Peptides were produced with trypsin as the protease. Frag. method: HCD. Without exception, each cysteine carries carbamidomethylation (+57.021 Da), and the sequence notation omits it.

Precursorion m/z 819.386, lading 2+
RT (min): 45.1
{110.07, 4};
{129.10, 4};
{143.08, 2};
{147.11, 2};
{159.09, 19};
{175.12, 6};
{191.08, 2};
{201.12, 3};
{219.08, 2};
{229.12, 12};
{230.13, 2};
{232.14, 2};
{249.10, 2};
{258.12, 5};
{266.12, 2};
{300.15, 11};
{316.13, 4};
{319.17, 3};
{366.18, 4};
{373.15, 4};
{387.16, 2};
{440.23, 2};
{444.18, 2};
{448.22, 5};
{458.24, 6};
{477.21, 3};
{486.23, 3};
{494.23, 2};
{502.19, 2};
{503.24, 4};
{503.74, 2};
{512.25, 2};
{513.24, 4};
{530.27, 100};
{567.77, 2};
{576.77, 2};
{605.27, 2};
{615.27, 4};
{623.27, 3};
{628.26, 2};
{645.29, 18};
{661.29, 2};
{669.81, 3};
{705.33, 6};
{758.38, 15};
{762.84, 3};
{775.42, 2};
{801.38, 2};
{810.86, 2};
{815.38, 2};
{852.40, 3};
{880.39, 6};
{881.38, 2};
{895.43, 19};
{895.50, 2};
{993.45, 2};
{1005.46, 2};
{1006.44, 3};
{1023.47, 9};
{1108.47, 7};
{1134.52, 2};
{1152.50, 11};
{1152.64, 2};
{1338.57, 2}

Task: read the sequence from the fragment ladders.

The precursor sits at m/z 819.386 with charge 2+, so the neutral mass is 1636.757 Da.

y ions, from the C-terminus, starting at water plus a proton (19.018):
y1 175.12: +156.10 = R
y2 232.14: +57.02 = G
y3 319.17: +87.03 = S
y5 530.27: +211.10 = a gap that could be N + P
y6 645.29: +115.02 = D
y7 758.38: +113.09 = L/I
y8 895.43: +137.05 = H
Final y -> MH+: 742.33 = a gap of unknown composition

The b ions, taken from the N-terminus, build up from a proton (1.007):
b2 229.12: +228.11 = a gap that could be D + L/I, or E + V, or M + P
b3 300.15: +71.03 = A
b4 486.23: +186.08 = W
b5 615.27: +129.04 = E
b7 880.39: +265.12 = a gap that could be H + Q

Given the precursor mass, the b ion at 615.27 and the y ion at 895.43 break bonds that are 128.07 apart: Q

Sequence with mass gaps: (228.11 Da)AWEQHLD(211.10 Da)SGR. Mass does not tell L from I, so L stands for either.

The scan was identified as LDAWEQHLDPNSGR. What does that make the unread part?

228.11: LD, 228.111 by calculation
211.10: PN, 211.096 by calculation
Total: 1636.759 Da calculated, 1636.757 Da from the precursor.

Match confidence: 99%
Ions assigned:
110.07 → Imm-H
159.09 → Imm-W
175.12 → y1
201.12 → a2
229.12 → b2
230.13 → AW-CO internal
232.14 → y2
258.12 → AW internal
266.12 → QH internal
300.15 → b3
316.13 → WE internal
319.17 → y3
366.18 → HLD internal
373.15 → DAW internal
387.16 → AWE internal
444.18 → WEQ internal
448.22 → y8^2
458.24 → a4
486.23 → b4
494.23 → QHLD internal
502.19 → DAWE internal
503.24 → y9-H2O^2
503.74 → y9-NH3^2
512.25 → y9^2
513.24 → y5-NH3
530.27 → y5
567.77 → y10-H2O^2
576.77 → y10^2
615.27 → b5
628.26 → y6-NH3
645.29 → y6
661.29 → y11-NH3^2
669.81 → y11^2
705.33 → y12^2
758.38 → y7
762.84 → y13^2
852.40 → a7
880.39 → b7
895.43 → y8
1134.52 → y10-H2O